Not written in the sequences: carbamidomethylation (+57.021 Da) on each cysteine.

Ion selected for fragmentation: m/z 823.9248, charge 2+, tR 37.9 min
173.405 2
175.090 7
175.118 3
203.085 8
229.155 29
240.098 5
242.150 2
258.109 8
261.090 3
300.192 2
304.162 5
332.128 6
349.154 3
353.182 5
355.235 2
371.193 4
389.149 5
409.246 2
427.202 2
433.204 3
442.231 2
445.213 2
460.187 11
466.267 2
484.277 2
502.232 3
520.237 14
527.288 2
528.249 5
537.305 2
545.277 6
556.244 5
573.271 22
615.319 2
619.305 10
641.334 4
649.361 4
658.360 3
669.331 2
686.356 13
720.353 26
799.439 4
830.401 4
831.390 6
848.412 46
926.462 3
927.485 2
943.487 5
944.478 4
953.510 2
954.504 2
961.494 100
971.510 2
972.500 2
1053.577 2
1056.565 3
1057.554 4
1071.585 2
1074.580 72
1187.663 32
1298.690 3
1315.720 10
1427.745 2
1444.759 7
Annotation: y1 at 175.118; y2 at 304.162; y3 at 433.204; y4 at 520.237; y5 at 619.305; y6 at 720.353; y7 at 848.412; y8 at 961.494; y9 at 1074.580; y10 at 1187.663; y11 at 1315.720; y11^2 at 658.360; y12 at 1444.759; b2 at 203.085; b3 at 332.128; b4 at 460.187; b5 at 573.271; b6 at 686.356; b7 at 799.439; y7-H2O at 830.401; y7-NH3 at 831.390; y8-H2O at 943.487; y9-H2O at 1056.565; y9-NH3 at 1057.554; y11-NH3 at 1298.690; y11-H2O^2 at 649.361; y12-NH3 at 1427.745; b5-NH3 at 556.244; b6-NH3 at 669.331; a2 at 175.090; a5 at 545.277; int(EQ-H2O) at 240.098; int(QL) at 242.150; int(EQ) at 258.109; int(ME) at 261.090; int(EQL-H2O) at 353.182; int(QLI) at 355.235; int(EQL) at 371.193; int(MEQ) at 389.149; int(EQLI) at 484.277; int(MEQL) at 502.232
Best hit: AMEQLILQTVSEER
Confidence in the match: almost certain, 99%
Modified residues: none | Calculated mass: 1645.8345 Da | Error: +0.3 ppm | Share of listed intensity explained: 86% | Bond coverage: 12 of 13 | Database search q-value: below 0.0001 | Observed mass: 1645.835 Da | Residues whose order the peaks leave open: A1-M2

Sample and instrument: The sample was prepared from Ferrimicrobium acidiphilum DSM 19497. Recorded for this sample: strain: DSM 19497; material: cells. Proteins were cut into peptides with trypsin. Peptides were fragmented with HCD and the spectra were recorded on Orbitrap Fusion.